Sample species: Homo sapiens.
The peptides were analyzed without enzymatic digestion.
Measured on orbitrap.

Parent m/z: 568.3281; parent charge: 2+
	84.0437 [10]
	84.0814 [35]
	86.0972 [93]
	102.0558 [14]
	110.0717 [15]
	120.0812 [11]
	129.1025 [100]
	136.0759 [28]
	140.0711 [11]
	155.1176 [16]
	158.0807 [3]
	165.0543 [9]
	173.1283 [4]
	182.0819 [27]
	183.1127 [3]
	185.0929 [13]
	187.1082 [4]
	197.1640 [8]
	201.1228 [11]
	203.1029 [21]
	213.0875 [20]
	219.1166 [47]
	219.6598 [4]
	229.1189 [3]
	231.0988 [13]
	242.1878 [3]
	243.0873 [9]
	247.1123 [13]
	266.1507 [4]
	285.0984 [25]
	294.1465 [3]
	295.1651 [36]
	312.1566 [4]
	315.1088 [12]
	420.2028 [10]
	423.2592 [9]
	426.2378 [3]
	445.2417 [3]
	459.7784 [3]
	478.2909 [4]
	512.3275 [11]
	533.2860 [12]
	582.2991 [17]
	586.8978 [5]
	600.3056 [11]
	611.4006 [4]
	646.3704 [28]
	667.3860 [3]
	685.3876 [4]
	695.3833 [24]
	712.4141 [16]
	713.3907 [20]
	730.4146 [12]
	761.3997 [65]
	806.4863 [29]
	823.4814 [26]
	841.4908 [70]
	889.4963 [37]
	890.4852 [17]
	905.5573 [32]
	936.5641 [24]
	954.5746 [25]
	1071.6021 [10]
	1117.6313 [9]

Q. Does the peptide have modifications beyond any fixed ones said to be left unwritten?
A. No reportable modification.

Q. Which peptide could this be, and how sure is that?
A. ETVNRIKLY, near certain

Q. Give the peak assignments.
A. 182.08 [y1] | 295.17 [y2] | 423.26 [y3] | 806.49 [y6] | 905.56 [y7] | 231.10 [b2] | 600.31 [b5] | 713.39 [b6] | 841.49 [b7] | 954.57 [b8] | 213.09 [b2-H2O] | 312.16 [b3-H2O] | 582.30 [b5-H2O] | 695.38 [b6-H2O] | 823.48 [b7-H2O] | 936.56 [b8-H2O] | 102.06 [a1] | 203.10 [a2] | 173.13 [internal-TV-CO] | 183.11 [internal-TV-H2O] | 201.12 [internal-TV] | 242.19 [internal-IK] | 512.33 [internal-NRIK] | 84.04 [imm(E-H2O)] | 84.08 [imm(K-NH3)] | 86.10 [imm(L/I)] | 136.08 [imm(Y)]

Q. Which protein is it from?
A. Rab GDP dissociation inhibitor alpha (GDI1, P31150), residues 204 to 212.

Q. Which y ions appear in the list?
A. y1, y2, y3, y6 and y7.

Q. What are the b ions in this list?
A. b2, b5, b6, b7 and b8.

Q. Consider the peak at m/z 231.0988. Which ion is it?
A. The ion b2 accounts for m/z 231.0988: the first 2 residues (ET), charge 1+.